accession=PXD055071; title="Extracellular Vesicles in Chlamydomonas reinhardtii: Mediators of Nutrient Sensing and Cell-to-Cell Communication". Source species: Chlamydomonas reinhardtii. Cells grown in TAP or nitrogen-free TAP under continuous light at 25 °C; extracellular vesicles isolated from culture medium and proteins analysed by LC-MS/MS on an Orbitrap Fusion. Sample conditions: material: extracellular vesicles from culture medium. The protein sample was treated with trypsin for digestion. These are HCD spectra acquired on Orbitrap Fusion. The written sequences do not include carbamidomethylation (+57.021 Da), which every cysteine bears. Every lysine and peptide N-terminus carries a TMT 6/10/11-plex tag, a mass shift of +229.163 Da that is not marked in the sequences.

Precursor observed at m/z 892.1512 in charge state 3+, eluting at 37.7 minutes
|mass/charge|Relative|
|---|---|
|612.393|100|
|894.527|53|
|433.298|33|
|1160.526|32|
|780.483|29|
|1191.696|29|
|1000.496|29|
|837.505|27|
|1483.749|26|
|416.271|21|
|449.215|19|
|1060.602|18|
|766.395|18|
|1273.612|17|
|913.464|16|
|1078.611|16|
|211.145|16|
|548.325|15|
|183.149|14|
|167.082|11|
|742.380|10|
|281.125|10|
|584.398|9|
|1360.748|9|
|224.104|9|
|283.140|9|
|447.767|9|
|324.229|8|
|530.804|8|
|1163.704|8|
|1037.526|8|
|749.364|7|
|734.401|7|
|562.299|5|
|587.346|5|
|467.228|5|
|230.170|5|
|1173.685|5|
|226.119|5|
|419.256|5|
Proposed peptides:
1) SVPVPAGGPSLPILCSFW(+31.99)DGK [90%]
Monoisotopic mass: 2673.4242 Da
Precursor error: +2.8 ppm
Matched intensity: 85%
Backbone bonds with an ion: 14 of 20
Neutral mass: 2673.432 Da
Fragment assignments: 183.149: internal-LP-CO, 211.145: internal-LP, 226.119: internal-PAG, 230.170: intact tag, 283.140: internal-PAGG, 324.229: internal-LPI, 416.271: b2, 433.298: y2, 467.228: internal-PAGGPS, 548.325: y3, 584.398: a4, 612.393: b4, 742.380: y10^2, 749.364: y4-NH3, 766.395: y4, 780.483: b6, 837.505: b7, 894.527: b8, 913.464: y5, 1000.496: y6, 1060.602: b10-H2O, 1078.611: b10, 1160.526: y7, 1163.704: a11, 1173.685: b11-H2O, 1191.696: b11, 1273.612: y8, 1483.749: y10